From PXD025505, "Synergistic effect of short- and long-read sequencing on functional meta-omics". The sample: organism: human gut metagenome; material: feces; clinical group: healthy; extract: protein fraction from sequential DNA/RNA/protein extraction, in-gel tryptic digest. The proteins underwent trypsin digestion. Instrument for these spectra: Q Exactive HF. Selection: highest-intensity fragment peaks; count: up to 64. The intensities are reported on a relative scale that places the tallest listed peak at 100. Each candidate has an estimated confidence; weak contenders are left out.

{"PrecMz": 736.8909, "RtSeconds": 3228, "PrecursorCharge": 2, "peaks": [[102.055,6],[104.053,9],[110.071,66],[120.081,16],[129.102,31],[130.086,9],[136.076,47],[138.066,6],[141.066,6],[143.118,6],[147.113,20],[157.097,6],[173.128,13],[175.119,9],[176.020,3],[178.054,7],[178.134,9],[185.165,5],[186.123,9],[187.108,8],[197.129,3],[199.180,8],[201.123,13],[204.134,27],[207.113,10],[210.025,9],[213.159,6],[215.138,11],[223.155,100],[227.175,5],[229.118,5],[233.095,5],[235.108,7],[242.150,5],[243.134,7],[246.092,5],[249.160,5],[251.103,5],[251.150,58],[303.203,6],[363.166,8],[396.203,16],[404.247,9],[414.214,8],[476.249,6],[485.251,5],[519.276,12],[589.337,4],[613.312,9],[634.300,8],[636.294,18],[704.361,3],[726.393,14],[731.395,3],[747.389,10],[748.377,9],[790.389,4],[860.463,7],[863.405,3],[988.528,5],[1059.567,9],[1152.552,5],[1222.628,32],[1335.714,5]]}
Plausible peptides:
1) HIYAQIIDDTVGK 99%
Modifications: none
Formula: C66H105N17O21
Error: +0.1 ppm
Explained intensity: 76%
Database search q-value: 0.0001
Order not shown by the fragments: none
Marked peaks:
110.071  immonium H
129.102  y1-H2O
130.086  y1-NH3
136.076  immonium Y
147.113  y1
157.097  int(VG)
173.128  int(TV-CO)
186.123  y2-H2O
187.108  y2-NH3
199.180  int(II-CO)
201.123  int(TV)
204.134  y2
207.113  int(YA-CO)
223.155  a2
227.175  int(II)
229.118  int(ID)
235.108  int(YA)
242.150  int(QI)
251.150  b2
303.203  y3
363.166  int(YAQ)
396.203  b3-H2O
404.247  y4
414.214  b3
476.249  int(IYAQ)
485.251  b4
519.276  y5
613.312  b5
634.300  y6
726.393  b6
747.389  y7
988.528  y9
1059.567  y10
1222.628  y11
1335.714  y12